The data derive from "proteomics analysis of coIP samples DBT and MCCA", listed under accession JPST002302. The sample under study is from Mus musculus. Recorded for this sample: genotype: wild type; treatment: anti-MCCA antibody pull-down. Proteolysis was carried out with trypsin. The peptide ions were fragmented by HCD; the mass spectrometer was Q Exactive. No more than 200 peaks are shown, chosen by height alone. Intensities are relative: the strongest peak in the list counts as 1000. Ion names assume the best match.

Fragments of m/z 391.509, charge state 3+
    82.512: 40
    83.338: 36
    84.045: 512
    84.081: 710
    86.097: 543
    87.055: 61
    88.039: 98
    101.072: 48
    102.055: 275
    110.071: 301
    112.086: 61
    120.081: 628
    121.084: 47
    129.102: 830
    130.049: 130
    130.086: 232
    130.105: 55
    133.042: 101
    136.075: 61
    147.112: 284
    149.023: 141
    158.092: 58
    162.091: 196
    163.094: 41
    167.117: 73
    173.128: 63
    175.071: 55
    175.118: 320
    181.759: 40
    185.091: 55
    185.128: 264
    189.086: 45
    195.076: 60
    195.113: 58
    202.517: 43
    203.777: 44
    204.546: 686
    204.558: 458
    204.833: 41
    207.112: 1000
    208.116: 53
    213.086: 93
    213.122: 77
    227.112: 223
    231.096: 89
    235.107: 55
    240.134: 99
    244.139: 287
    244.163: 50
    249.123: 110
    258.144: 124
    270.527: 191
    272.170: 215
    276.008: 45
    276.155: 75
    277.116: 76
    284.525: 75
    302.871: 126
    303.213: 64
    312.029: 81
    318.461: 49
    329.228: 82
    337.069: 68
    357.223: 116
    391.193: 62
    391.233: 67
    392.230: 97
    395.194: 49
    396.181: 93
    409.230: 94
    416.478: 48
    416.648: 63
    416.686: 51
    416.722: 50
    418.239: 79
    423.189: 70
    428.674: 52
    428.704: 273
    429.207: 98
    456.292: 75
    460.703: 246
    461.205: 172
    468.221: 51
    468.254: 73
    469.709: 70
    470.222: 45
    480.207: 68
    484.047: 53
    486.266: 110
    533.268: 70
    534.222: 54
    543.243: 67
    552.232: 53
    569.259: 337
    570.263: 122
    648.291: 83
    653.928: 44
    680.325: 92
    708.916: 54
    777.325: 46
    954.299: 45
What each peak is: imm. E-H2O 84.05, imm. K-NH3 84.08, imm. E 102.06, imm. F 120.08, imm. F isotope 121.08, y1-H2O+ 129.10, y1-NH3+ 130.09, y1-H2O+ isotope 130.11, y1+ 147.11, a2+ 207.11, a2+ isotope 208.12, b2+ 235.11, y2-H2O+ 258.14, y2+ 276.16, y6-H2O++ 396.18, y3+ 423.19, y7-H2O++ 460.70, y7-H2O++ isotope 461.21, y7++ 469.71, y4-H2O+ 534.22, y8++ 543.24, y4+ 552.23, y5+ 680.33
Peptide matches:
1. SFEEKEM(ox)EK, probability 0.99
Theoretical neutral mass: 1171.5067 Da
Intensity explained: 40%
Backbone bonds with an ion: 7 of 8
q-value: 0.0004
Observed mass: 1171.505 Da
Stretches of unproven order: none